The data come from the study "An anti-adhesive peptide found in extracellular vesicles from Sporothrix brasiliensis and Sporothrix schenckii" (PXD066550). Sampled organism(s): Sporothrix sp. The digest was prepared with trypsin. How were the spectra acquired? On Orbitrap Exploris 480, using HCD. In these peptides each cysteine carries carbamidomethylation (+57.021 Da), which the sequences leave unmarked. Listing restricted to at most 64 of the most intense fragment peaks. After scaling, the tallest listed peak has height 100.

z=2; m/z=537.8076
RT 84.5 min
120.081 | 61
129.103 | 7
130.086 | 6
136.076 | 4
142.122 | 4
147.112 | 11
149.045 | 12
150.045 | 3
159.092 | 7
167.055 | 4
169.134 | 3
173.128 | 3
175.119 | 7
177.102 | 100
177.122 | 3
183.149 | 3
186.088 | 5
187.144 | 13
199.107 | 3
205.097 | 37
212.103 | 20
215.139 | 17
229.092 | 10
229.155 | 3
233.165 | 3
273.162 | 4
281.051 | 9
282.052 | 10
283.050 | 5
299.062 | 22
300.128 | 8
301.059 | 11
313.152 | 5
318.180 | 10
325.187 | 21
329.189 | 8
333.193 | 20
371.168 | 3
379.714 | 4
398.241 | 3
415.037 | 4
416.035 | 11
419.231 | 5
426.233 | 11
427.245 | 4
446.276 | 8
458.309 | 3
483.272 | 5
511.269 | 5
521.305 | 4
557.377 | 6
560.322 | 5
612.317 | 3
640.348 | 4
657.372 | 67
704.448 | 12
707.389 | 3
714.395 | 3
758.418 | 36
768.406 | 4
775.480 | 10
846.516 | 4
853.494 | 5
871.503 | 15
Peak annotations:
175.119 y(1) +R
458.309 y(4) +VLA
557.377 y(5) +V
704.448 y(6) +F
775.480 y(7) +A
846.516 y(8) +A
229.092 b(2) +[Carbamyl]-AN
300.128 b(3) +A
371.168 b(4) +A
120.081 imm. F
Peptide: [Carbamyl]-ANAAFVVLAR
Reliability: 70%
Observed mass: 1073.601 Da